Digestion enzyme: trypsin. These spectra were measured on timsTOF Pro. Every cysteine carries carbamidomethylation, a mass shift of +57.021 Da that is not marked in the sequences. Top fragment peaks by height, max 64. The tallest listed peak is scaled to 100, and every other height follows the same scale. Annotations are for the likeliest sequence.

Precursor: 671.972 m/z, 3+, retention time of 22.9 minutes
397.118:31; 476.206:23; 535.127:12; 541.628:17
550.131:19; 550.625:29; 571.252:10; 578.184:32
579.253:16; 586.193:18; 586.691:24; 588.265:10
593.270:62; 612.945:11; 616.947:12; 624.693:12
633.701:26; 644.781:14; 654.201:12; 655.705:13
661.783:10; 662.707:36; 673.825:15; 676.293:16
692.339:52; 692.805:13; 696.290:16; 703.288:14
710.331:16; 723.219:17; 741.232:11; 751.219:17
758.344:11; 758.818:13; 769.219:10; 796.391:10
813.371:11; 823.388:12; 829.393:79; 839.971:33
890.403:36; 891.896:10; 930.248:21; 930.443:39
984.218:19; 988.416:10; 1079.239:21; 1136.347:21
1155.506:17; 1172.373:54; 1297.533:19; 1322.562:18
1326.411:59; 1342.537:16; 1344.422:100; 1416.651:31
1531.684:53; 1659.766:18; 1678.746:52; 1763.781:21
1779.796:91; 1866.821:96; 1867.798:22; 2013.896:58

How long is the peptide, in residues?
17 amino acid residues.

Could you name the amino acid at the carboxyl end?
Lysine, symbol K.

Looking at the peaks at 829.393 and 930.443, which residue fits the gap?
The distance between the peaks is 101.050, which fits the residue mass of threonine (T), 101.048.

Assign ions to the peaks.
593.270 is y5; 692.339 is y6 +V; 829.393 is y7 +H; 930.443 is y8 +T; 644.781 is y11++ +DQD; 1416.651 is y12 +K; 1531.684 is y13 +D; 1678.746 is y14 +F; 1779.796 is y15 +T; 890.403 is y15++; 1866.821 is y16 +S; 1322.562 is b11; 661.783 is b11++; 1867.798 is b16; 2013.896 is p

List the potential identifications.
  FSTFDKDQDTHVTNCAK	99%